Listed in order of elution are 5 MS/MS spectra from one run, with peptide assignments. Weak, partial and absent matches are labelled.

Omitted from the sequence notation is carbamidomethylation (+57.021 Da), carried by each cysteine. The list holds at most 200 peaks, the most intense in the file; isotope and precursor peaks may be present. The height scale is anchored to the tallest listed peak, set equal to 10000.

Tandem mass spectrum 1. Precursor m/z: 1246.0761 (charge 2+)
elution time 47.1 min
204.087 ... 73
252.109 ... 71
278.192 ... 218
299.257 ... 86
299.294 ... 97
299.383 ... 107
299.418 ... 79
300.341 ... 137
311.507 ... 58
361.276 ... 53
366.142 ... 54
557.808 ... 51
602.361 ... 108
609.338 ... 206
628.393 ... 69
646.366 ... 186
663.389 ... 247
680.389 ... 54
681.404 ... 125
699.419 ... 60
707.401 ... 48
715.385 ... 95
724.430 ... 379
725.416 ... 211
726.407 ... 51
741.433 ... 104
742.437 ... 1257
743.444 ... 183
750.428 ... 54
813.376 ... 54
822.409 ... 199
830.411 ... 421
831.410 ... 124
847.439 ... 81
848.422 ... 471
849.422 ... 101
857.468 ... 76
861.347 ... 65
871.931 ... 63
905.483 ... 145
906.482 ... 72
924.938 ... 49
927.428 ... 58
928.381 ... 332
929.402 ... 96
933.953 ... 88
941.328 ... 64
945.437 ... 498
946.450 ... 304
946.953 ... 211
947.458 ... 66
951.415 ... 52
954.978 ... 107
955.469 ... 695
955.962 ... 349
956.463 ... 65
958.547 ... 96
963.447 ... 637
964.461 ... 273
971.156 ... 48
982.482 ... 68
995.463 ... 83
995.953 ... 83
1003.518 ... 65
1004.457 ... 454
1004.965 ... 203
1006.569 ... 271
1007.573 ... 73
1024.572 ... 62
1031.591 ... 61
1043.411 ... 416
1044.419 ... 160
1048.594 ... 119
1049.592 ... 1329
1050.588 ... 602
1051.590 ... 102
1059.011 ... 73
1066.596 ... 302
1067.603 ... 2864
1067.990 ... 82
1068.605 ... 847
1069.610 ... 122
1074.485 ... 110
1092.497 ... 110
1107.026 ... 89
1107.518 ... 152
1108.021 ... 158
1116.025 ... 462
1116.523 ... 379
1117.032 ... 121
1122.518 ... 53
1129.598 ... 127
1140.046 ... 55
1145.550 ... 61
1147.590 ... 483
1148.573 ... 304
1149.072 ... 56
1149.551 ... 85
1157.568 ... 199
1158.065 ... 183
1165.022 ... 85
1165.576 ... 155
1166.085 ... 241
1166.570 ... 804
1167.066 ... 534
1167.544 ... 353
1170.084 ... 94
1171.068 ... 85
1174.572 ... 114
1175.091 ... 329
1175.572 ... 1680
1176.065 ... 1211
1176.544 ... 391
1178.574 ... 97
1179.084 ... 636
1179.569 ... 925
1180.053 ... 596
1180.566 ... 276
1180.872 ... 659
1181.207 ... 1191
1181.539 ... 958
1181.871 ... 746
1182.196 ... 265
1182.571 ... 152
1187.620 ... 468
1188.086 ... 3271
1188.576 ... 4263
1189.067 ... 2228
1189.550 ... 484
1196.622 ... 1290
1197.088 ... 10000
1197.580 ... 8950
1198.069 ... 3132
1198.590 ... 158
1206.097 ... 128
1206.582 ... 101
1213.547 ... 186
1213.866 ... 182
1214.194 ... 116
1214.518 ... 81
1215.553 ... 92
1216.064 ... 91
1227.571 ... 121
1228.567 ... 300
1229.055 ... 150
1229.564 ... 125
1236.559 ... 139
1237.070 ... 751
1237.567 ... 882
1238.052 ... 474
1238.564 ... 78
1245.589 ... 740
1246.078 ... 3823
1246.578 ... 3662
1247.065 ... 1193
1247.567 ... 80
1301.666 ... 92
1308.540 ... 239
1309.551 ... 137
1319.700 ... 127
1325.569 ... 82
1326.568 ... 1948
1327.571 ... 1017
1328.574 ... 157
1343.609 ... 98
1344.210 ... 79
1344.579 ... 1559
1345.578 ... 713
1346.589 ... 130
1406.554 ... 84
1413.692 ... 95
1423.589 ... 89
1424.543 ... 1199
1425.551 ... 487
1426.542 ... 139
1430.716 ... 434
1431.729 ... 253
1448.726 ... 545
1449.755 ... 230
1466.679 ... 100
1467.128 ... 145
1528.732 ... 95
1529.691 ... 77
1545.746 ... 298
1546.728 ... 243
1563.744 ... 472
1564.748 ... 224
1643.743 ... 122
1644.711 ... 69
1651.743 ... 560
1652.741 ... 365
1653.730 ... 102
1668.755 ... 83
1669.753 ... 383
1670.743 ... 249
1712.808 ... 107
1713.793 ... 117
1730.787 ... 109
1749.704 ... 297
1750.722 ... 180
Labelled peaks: 278.192 -> y2 | 628.393 -> y5 | 646.366 -> b6 | 715.385 -> b7-H3PO4 | 724.430 -> y6-H2O | 725.416 -> y6-NH3 | 742.437 -> y6 | 743.444 -> y6 M+1 | 830.411 -> b8-H3PO4 | 831.410 -> b8-H3PO4 M+1 | 857.468 -> y7 | 928.381 -> b8 | 945.437 -> b9-H3PO4 | 955.469 -> y16-H3PO4++ | 955.962 -> y16-H3PO4++ M+1 | 956.463 -> y16-H3PO4++ M+2 | 995.463 -> y16-H2O++ | 1004.457 -> y16++ | 1004.965 -> y16++ M+1 | 1043.411 -> b9 | 1044.419 -> b9 M+1 | 1049.592 -> y9-H2O | 1050.588 -> y9-H2O M+1 | 1051.590 -> y9-H2O M+2 | 1067.603 -> y9 | 1068.605 -> y9 M+1 | 1069.610 -> y9 M+2 | 1074.485 -> b10-H3PO4 | 1107.026 -> b20-H3PO4++ | 1107.518 -> b20-H3PO4++ M+1 | 1108.021 -> b20-H3PO4++ M+2 | 1197.088 -> precursor-H3PO4++ | 1197.580 -> precursor-H3PO4++ M+1 | 1237.070 -> precursor-H2O++ | 1237.567 -> precursor-H2O++ M+1 | 1246.078 -> precursor++ | 1246.578 -> precursor++ M+1 | 1301.666 -> y11-H2O | 1319.700 -> y11 | 1326.568 -> b12-H3PO4 | 1327.571 -> b12-H3PO4 M+1 | 1328.574 -> b12-H3PO4 M+2 | 1406.554 -> b12-H2O | 1424.543 -> b12 | 1425.551 -> b12 M+1 | 1430.716 -> y12-H2O | 1431.729 -> y12-H2O M+1 | 1448.726 -> y12 | 1545.746 -> y13-H2O | 1546.728 -> y13-NH3 | 1563.744 -> y13 | 1564.748 -> y13 M+1 | 1651.743 -> b15-H3PO4 | 1652.741 -> b15-H3PO4 M+1 | 1749.704 -> b15
Assignment: SLAPDR[Label:13C(6)]S[Phospho]DDEHDPLDNTSR[Label:13C(6)]PR[Label:13C(6)]
Reliability: probable, 90%
Error: +4.2 ppm | Bonds covered: 10 of 20 | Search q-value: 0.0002 | Neutral mass: 2490.138 Da

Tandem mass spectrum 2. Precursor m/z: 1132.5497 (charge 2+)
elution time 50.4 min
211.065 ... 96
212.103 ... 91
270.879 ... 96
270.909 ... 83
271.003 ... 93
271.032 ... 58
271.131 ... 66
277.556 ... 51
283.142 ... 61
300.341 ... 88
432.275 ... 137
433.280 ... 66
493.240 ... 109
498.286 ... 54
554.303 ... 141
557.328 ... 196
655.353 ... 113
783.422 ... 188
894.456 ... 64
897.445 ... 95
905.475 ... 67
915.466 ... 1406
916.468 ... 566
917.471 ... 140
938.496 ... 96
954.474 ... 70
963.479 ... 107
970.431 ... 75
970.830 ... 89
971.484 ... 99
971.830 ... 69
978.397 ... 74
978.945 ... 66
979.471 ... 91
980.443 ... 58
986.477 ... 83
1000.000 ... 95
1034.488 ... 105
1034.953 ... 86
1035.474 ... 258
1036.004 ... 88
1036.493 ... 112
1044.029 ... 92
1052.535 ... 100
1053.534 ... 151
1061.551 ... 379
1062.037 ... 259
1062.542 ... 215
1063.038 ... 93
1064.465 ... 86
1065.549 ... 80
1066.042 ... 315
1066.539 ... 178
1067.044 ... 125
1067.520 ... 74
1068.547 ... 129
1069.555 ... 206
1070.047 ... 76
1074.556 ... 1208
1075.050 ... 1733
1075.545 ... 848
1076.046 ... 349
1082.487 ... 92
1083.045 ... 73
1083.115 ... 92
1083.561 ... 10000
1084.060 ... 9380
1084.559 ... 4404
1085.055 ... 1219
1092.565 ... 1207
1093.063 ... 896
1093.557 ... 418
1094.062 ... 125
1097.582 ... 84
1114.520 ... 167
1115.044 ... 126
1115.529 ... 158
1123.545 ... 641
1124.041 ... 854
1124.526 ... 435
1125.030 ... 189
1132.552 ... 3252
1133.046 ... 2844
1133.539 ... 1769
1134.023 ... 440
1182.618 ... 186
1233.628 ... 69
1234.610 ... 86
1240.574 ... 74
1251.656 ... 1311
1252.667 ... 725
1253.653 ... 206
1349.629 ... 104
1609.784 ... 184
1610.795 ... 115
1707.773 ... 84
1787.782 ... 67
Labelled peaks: 554.303 -> y5 | 557.328 -> b5 | 655.353 -> y6 | 783.422 -> b7 | 897.445 -> y8-H2O | 915.466 -> y8 | 916.468 -> y8 M+1 | 917.471 -> y8 M+2 | 1052.535 -> b10-NH3 | 1064.465 -> y9-H2O | 1069.555 -> b10 | 1083.561 -> precursor-H3PO4++ | 1084.060 -> precursor-H3PO4++ M+1 | 1084.559 -> precursor-H3PO4++ M+2 | 1085.055 -> precursor-H3PO4++ M+3 | 1097.582 -> y10-H3PO4 | 1123.545 -> precursor-H2O++ | 1124.041 -> precursor-H2O++ M+1 | 1132.552 -> precursor++ | 1133.046 -> precursor++ M+1 | 1133.539 -> precursor++ M+2 | 1182.618 -> b11 | 1251.656 -> b12-H3PO4 | 1252.667 -> b12-H3PO4 M+1 | 1349.629 -> b12 | 1609.784 -> y15-H3PO4 | 1610.795 -> y15-H3PO4 M+1 | 1707.773 -> y15
Assignment: GHLSR[Label:13C(6)]PEAQSLS[Phospho]PYTTSANR[Label:13C(6)]
Reliability: probable, 90%
Error: +2.8 ppm | Bonds covered: 7 of 19 | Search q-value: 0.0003 | Neutral mass: 2263.085 Da

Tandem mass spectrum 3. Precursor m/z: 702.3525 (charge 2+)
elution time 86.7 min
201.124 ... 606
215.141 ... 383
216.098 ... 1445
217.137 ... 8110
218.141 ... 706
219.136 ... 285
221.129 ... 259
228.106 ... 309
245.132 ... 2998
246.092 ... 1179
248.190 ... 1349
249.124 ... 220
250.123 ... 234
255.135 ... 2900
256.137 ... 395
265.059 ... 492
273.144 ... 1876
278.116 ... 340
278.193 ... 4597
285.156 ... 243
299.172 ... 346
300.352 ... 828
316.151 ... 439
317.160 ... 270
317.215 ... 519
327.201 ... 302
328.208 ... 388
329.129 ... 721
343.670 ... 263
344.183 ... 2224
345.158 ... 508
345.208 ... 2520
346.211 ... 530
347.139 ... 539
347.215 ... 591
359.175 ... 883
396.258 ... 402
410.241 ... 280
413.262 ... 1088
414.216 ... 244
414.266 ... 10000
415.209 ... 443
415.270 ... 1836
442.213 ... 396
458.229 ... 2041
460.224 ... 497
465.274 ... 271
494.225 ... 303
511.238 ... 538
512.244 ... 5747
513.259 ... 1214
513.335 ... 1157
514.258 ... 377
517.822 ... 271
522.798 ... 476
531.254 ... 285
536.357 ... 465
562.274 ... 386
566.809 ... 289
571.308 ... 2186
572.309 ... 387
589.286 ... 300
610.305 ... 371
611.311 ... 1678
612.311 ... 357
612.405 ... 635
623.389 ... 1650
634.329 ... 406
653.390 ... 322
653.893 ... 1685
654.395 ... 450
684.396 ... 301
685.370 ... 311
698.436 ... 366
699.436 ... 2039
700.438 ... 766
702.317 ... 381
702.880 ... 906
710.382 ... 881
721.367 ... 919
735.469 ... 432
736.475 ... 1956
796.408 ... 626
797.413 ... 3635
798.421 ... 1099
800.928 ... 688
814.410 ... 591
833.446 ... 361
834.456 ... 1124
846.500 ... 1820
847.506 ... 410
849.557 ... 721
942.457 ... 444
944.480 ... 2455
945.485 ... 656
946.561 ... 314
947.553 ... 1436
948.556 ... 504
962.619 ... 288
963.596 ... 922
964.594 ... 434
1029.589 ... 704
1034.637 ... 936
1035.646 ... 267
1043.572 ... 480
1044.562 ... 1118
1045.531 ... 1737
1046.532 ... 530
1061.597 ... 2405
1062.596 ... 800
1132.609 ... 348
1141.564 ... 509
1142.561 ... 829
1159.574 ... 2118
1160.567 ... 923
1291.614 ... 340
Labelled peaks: 216.098 -> int NT | 217.137 -> a2 | 218.141 -> a2 M+1 | 221.129 -> int TF-CO | 245.132 -> b2 | 246.092 -> int MN | 248.190 -> y2 | 249.124 -> int TF | 265.059 -> int PS[Phospho] | 317.215 -> y3-H3PO4 | 329.129 -> int MNT-H2O | 347.139 -> int MNT | 359.175 -> b3 | 414.266 -> y4-H3PO4 | 415.270 -> y4-H3PO4 M+1 | 442.213 -> b4-H2O | 460.224 -> b4 | 512.244 -> y4 | 513.335 -> y5-H3PO4 | 589.286 -> b5-H2O | 611.311 -> y5 | 612.311 -> y5 M+1 | 612.405 -> y6-H3PO4 | 699.436 -> y7-H3PO4 | 700.438 -> y7-H3PO4 M+1 | 710.382 -> y6 | 797.413 -> y7 | 798.421 -> y7 M+1 | 846.500 -> y8-H3PO4 | 847.506 -> y8-H3PO4 M+1 | 944.480 -> y8 | 945.485 -> y8 M+1 | 947.553 -> y9-H3PO4 | 948.556 -> y9-H3PO4 M+1 | 1045.531 -> y9 | 1046.532 -> y9 M+1 | 1061.597 -> y10-H3PO4 | 1062.596 -> y10-H3PO4 M+1 | 1141.564 -> y10-H2O | 1159.574 -> y10
Assignment: IMNTFSVVPS[Phospho]PK[Label:2H(4)]
Reliability: secure, 99%
Error: +2.5 ppm | Bonds covered: 8 of 11 | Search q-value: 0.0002 | Neutral mass: 1402.690 Da

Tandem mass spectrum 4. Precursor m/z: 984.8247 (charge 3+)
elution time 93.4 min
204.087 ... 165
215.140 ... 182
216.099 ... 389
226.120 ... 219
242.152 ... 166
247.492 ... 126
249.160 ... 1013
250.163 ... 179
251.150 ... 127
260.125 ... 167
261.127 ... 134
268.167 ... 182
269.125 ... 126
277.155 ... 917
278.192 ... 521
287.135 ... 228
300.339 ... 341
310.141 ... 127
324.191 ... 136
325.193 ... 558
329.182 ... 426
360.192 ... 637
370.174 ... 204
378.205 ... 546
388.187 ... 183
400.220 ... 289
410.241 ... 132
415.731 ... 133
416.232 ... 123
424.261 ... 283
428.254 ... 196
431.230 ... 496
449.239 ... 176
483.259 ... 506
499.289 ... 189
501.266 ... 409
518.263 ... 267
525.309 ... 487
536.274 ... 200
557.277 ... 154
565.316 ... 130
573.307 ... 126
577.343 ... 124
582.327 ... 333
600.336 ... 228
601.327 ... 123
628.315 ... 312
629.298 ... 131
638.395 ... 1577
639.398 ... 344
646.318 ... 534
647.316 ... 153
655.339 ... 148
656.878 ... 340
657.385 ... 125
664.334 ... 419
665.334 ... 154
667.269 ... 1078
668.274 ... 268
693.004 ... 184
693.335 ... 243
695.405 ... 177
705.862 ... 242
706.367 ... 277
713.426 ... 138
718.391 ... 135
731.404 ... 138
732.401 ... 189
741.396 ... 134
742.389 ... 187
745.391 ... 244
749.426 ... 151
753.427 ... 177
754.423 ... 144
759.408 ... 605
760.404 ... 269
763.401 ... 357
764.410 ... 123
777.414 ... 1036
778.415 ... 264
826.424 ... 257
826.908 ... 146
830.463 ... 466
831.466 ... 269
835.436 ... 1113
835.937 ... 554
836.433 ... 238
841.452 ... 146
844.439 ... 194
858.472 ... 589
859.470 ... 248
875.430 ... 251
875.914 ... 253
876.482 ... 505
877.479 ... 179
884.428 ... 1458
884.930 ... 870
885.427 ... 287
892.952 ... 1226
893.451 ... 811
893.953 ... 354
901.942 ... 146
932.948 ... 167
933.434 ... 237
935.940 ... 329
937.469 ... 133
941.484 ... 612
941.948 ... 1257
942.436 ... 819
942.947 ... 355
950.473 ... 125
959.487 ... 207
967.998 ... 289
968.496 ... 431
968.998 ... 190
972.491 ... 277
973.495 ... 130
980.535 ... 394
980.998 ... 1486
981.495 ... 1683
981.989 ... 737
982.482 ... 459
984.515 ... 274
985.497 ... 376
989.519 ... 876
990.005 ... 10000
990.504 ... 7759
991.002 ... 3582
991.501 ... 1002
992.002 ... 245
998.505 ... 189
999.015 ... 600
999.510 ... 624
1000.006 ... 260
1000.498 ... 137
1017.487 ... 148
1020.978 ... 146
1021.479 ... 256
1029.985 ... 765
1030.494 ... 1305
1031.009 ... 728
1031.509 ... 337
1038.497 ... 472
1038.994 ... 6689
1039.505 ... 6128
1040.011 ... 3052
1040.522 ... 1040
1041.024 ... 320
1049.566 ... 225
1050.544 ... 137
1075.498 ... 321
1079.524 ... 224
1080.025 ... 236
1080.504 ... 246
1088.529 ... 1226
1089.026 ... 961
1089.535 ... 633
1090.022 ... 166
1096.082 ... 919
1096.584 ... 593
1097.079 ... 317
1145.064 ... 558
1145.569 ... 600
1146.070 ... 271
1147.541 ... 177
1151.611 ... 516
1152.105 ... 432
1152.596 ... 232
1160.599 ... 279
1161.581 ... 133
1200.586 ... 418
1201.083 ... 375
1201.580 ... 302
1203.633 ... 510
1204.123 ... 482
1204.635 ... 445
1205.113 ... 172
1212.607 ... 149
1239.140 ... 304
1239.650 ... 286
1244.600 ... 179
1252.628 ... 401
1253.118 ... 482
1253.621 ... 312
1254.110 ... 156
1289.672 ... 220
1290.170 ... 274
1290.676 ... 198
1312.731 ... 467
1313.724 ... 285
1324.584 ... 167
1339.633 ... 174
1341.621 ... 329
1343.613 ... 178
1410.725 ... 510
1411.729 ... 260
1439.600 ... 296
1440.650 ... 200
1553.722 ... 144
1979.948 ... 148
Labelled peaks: 215.140 -> int LT | 216.099 -> int SQ | 242.152 -> int QL | 249.160 -> a2 | 250.163 -> y2-H2O | 251.150 -> y2-NH3 | 260.125 -> int TAS | 268.167 -> y2 | 269.125 -> int ASQ-H2O | 277.155 -> b2 | 287.135 -> int ASQ | 310.141 -> int PPD | 325.193 -> y3 | 329.182 -> int SQL | 360.192 -> b3-H2O | 378.205 -> b3 | 388.187 -> int TASQ | 400.220 -> int ASQL | 424.261 -> y4 | 428.254 -> int SQLV | 431.230 -> b4-H2O | 449.239 -> b4 | 518.263 -> b5-H2O | 525.309 -> y5 | 536.274 -> b5 | 638.395 -> y6 | 639.398 -> y6 M+1 | 646.318 -> b6-H2O | 647.316 -> b6-H2O M+1 | 655.339 -> y11++ | 656.878 -> y12-H3PO4++ | 657.385 -> y12-H3PO4++ M+1 | 664.334 -> b6 | 665.334 -> b6 M+1 | 667.269 -> int PPDNQD | 668.274 -> int PPDNQD M+1 | 705.862 -> y12++ | 706.367 -> y12++ M+1 | 749.426 -> a7 | 753.427 -> y7 | 759.408 -> b7-H2O | 760.404 -> b7-H2O M+1 | 777.414 -> b7 | 778.415 -> b7 M+1 | 835.436 -> y15-H3PO4++ | 835.937 -> y15-H3PO4++ M+1 | 836.433 -> y15-H3PO4++ M+2 | 858.472 -> b8-H2O | 859.470 -> b8-H2O M+1 | 875.430 -> y15-H2O++ | 875.914 -> y15-NH3++ | 876.482 -> b8 | 877.479 -> b8 M+1 | 884.428 -> y15++ | 884.930 -> y15++ M+1 | 885.427 -> y15++ M+2 | 892.952 -> y16-H3PO4++ | 893.451 -> y16-H3PO4++ M+1 | 893.953 -> y16-H3PO4++ M+2 | 932.948 -> y16-H2O++ | 933.434 -> y16-NH3++ | 941.484 -> y17-H3PO4++ | 941.948 -> y16++ | 980.535 -> y9 | 990.005 -> y18-H3PO4++ | 990.504 -> y18-H3PO4++ M+1 | 991.002 -> y18-H3PO4++ M+2 | 991.501 -> y18-H3PO4++ M+3 | 1029.985 -> y18-H2O++ | 1030.494 -> y18-NH3++ | 1038.994 -> y18++ | 1039.505 -> y18++ M+1 | 1040.011 -> y18++ M+2 | 1040.522 -> y18++ M+3 | 1049.566 -> y10-H3PO4 | 1079.524 -> y19-H2O++ | 1080.025 -> y19-H2O++ M+1 | 1088.529 -> y19++ | 1089.026 -> y19++ M+1 | 1089.535 -> y19++ M+2 | 1096.082 -> y20-H3PO4++ | 1096.584 -> y20-H3PO4++ M+1 | 1097.079 -> y20-H3PO4++ M+2 | 1145.064 -> y20++ | 1145.569 -> y20++ M+1 | 1146.070 -> y20++ M+2 | 1147.541 -> y10 | 1200.586 -> y21-NH3++ | 1201.083 -> y21-NH3++ M+1 | 1201.580 -> y21-NH3++ M+2 | 1203.633 -> y22-H3PO4++ | 1239.140 -> y23-H3PO4++ | 1239.650 -> y23-H3PO4++ M+1 | 1252.628 -> y22++ | 1289.672 -> y24-H3PO4++ | 1290.170 -> y24-H3PO4++ M+1 | 1290.676 -> y24-H3PO4++ M+2 | 1312.731 -> y12-H3PO4 | 1313.724 -> y12-H3PO4 M+1 | 1410.725 -> y12 | 1411.729 -> y12 M+1 | 1979.948 -> y17
Assignment: YLTASQLVPPDNQDTR[Label:13C(6)]S[Phospho]NLDITVGSR[Label:13C(6)]
Reliability: probable, 95%
Error: +3.2 ppm | Bonds covered: 20 of 25 | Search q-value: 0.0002 | Neutral mass: 2951.452 Da

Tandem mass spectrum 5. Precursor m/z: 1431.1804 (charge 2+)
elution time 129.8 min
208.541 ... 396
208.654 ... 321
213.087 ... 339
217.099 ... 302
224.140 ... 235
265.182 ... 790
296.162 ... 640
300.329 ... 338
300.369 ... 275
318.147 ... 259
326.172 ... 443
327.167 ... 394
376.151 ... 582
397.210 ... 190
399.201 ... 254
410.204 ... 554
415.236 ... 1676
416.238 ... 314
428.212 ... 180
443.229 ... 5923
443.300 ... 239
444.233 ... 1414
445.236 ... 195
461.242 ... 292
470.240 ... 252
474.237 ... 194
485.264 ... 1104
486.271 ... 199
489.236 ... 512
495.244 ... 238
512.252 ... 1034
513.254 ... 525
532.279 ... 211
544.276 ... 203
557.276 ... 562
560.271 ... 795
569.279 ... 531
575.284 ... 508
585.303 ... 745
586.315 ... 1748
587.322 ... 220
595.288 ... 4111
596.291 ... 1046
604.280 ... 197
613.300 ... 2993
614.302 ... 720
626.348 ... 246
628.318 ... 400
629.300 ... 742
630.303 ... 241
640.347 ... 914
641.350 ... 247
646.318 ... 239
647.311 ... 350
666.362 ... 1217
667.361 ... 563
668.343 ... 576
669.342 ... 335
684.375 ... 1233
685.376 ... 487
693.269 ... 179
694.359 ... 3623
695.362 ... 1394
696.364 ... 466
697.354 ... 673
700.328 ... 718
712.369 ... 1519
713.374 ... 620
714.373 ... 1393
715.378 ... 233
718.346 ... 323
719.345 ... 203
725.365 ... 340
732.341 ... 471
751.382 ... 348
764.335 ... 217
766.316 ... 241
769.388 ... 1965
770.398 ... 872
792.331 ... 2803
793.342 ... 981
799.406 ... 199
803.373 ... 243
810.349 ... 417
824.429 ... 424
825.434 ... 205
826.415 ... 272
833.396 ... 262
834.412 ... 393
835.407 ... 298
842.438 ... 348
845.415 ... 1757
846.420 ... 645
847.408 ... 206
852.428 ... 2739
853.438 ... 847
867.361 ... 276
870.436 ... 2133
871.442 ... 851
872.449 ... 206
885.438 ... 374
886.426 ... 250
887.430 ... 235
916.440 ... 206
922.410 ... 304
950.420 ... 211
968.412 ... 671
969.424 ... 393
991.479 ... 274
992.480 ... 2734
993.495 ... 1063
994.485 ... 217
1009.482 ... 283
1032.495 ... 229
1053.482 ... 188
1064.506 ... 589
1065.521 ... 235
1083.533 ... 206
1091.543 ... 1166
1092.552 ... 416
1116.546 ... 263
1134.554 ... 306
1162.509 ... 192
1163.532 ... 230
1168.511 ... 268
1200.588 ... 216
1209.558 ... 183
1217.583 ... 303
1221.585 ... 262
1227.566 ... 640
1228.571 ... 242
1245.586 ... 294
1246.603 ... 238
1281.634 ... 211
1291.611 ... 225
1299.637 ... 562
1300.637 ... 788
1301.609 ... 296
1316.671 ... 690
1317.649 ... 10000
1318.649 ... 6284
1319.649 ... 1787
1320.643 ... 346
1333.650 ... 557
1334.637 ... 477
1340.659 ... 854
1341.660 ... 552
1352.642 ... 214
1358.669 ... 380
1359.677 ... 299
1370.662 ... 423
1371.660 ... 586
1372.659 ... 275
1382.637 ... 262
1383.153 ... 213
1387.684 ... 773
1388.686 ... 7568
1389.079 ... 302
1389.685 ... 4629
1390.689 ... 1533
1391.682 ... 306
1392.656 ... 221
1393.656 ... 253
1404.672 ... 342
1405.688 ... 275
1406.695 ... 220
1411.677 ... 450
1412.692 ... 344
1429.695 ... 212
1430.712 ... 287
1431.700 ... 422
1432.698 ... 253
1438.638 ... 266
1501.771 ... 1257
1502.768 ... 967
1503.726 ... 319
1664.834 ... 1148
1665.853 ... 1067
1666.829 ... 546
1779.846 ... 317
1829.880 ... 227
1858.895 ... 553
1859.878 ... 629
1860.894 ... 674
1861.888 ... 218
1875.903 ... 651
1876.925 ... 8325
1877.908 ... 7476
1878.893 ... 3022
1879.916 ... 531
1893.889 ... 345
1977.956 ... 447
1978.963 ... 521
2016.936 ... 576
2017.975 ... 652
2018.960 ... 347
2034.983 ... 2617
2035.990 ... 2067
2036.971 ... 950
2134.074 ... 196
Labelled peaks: 213.087 -> int PD | 224.140 -> b2-H2O | 265.182 -> y2 | 296.162 -> b3-NH3 | 326.172 -> int PEV | 376.151 -> int PDY | 397.210 -> int APEV | 443.229 -> b4-NH3 | 444.233 -> b4-NH3 M+1 | 445.236 -> b4-NH3 M+2 | 485.264 -> y4 | 486.271 -> y4 M+1 | 489.236 -> int PDYI | 560.271 -> int PDYIA | 586.315 -> y5 | 587.322 -> y5 M+1 | 604.280 -> int PEVFM | 697.354 -> y6-NH3 | 714.373 -> y6 | 715.378 -> y6 M+1 | 732.341 -> int PEVFMQ | 751.382 -> y13++ | 810.349 -> b7-NH3 | 845.415 -> y7 | 846.420 -> y7 M+1 | 867.361 -> b8-NH3 | 968.412 -> b9-NH3 | 969.424 -> b9-NH3 M+1 | 992.480 -> y8 | 1009.482 -> y18-NH3++ | 1091.543 -> y9 | 1092.552 -> y9 M+1 | 1299.637 -> y11-H2O | 1300.637 -> y11-H2O M+1 | 1301.609 -> y23-H2O++ | 1317.649 -> y11 | 1318.649 -> y11 M+1 | 1319.649 -> y11 M+2 | 1320.643 -> y11 M+3 | 1370.662 -> y12-H2O | 1371.660 -> y12-NH3 | 1372.659 -> y12-NH3 M+1 | 1388.686 -> y12 | 1389.685 -> y12 M+1 | 1390.689 -> y12 M+2 | 1391.682 -> y12 M+3 | 1501.771 -> y13 | 1502.768 -> y13 M+1 | 1664.834 -> y14 | 1779.846 -> y15 | 1858.895 -> y16-H2O | 1876.925 -> y16 | 1977.956 -> y17 | 1978.963 -> y17 M+1 | 2016.936 -> b18 | 2017.975 -> y18-NH3 | 2034.983 -> y18 | 2035.990 -> y18 M+1 | 2134.074 -> y19
Assignment: QLAFS[Phospho]TVGTPDYIAPEVFMQTGYNK[Label:2H(4)]
Reliability: uncertain, 55%
Next best: QLAFST[Phospho]VGTPDYIAPEVFMQTGYNK[Label:2H(4)] [uncertain, 40%]
Same sequence; the site is what is uncertain.
Neutral mass: 2860.346 Da

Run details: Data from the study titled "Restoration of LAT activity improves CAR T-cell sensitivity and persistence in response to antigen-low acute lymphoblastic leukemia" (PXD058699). Sample from Homo sapiens. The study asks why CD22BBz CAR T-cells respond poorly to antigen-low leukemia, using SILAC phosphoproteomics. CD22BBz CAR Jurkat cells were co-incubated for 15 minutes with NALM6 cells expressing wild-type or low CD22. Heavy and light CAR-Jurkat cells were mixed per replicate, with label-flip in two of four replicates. Sample conditions: strain: Jurkat (CD22BBz CAR clone) co-incubated with NALM6; material: cells; time: 15 min co-incubation; extract: phosphopeptides (TiO2 and Fe-NTA enrichment); fraction: high pH fraction 11. The digestion used trypsin. Instrument used: Q Exactive HF-X. Fragmentation used: HCD.